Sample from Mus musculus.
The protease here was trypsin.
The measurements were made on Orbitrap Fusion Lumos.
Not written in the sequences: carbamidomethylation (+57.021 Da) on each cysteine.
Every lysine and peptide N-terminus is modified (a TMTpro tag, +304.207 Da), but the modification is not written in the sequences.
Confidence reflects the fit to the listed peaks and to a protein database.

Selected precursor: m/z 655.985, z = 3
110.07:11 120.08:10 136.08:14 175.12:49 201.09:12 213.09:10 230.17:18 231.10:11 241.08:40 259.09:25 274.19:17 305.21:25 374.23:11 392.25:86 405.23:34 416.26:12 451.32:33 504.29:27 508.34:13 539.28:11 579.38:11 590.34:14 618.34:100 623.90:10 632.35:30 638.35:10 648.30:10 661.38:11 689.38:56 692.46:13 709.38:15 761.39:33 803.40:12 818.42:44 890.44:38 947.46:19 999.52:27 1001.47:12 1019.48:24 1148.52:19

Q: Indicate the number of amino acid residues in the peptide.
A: 14 amino acid residues.

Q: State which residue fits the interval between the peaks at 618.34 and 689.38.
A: The match is alanine (A): gap 71.04, residue mass 71.04.

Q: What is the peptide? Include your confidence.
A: SPEAEEEEEQVMVR
Conf.: near certain

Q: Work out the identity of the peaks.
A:
y1: 175.12
int(EA): 201.09
int(EE-CO): 231.10
int(EE-H2O): 241.08
int(EE): 259.09
y2: 274.19
cleaved tag: 305.21
b1: 392.25
y3: 405.23
y4: 504.29
a3: 590.34
b3: 618.34
y5: 632.35
a4: 661.38
b4: 689.38
y6: 761.39
b5: 818.42
y7: 890.44
b6: 947.46
y8-H2O: 1001.47
y8: 1019.48
y9: 1148.52

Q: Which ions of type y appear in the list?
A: y1, y2, y3, y4, y5, y6, y7, y8 and y9.

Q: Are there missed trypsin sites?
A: Missed cleavages: none.

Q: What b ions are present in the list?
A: b1, b3, b4, b5 and b6.

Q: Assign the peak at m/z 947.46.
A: That's b6 at m/z 947.46, in other words the first 6 residues (SPEAEE), charge 1+.